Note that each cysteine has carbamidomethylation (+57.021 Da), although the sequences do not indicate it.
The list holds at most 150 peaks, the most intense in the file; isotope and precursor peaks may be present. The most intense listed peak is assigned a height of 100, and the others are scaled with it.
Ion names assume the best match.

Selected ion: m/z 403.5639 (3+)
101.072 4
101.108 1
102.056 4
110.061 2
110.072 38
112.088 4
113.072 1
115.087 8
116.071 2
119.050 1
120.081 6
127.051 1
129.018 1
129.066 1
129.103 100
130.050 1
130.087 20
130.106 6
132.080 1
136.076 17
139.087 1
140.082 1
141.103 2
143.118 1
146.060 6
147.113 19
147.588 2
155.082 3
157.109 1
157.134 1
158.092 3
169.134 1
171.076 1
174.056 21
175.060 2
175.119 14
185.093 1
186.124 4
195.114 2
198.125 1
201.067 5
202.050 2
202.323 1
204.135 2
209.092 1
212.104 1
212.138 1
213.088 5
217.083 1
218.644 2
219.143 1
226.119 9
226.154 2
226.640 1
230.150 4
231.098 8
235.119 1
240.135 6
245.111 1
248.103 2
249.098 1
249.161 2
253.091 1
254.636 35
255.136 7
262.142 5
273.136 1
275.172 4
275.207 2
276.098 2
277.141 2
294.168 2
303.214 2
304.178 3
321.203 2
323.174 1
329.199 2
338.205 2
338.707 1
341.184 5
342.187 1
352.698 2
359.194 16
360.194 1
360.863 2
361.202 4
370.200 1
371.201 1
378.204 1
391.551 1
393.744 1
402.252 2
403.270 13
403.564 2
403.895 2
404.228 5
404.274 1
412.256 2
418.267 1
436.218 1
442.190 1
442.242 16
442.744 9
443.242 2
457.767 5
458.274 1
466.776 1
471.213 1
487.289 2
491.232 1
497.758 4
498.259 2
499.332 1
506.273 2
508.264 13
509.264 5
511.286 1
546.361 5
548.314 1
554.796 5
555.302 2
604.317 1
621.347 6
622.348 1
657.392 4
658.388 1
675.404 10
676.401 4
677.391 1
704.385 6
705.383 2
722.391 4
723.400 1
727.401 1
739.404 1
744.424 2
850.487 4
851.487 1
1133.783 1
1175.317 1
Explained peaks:
- 147.113: y1 +K
- 262.142: y2 +D
- 359.194: y3 +P
- 487.289: y4 +K
- 294.168: b2 +HR
- 147.588: b2++
- 508.264: b4 +VD
- 254.636: b4++
- 621.347: b5 +L
- 722.391: b6 +T
- 850.487: b7 +K
- 129.103: y1-H2O
- 130.087: y1-NH3
- 245.111: y2-NH3
- 341.184: y3-H2O
- 277.141: b2-NH3
- 491.232: b4-NH3
- 604.317: b5-NH3
- 704.385: b6-H2O
- 352.698: b6-H2O++
- 403.564: p+++
- 101.108: imm. K
- 110.072: imm. H
- 112.088: imm. R-NH3
- 130.106: y1-H2O 13C
- 255.136: b4++ 13C
- 342.187: y3-H2O 13C
- 360.194: y3 13C
- 403.895: p+++ 13C
- 509.264: b4 13C
- 622.348: b5 13C
- 705.383: b6-H2O 13C
- 723.400: b6 13C
- 851.487: b7 13C
Candidate peptides:
#1 HRVDLTKPDK | confident, 99%
Theoretical neutral mass: 1207.6673 Da
Precursor error: +2.1 ppm
Matched intensity: 49%
Cleavages seen: 7 of 9
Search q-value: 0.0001
Protein: THUMP domain-containing protein (NCU02385, Q7S4P9)
Location: 275-284
Protein's organism: Neurospora crassa

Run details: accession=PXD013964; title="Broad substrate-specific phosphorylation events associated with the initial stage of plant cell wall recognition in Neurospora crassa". Sample origin: Neurospora crassa. Conditions of this sample: strain: FGSC 2489; genotype: wild type; medium: Vogel's salts, pre-grown on 2% sucrose; treatment: D-xylose; dose: 2 mM; time: 2 minute. The proteins had been digested by trypsin. Measured on Q Exactive.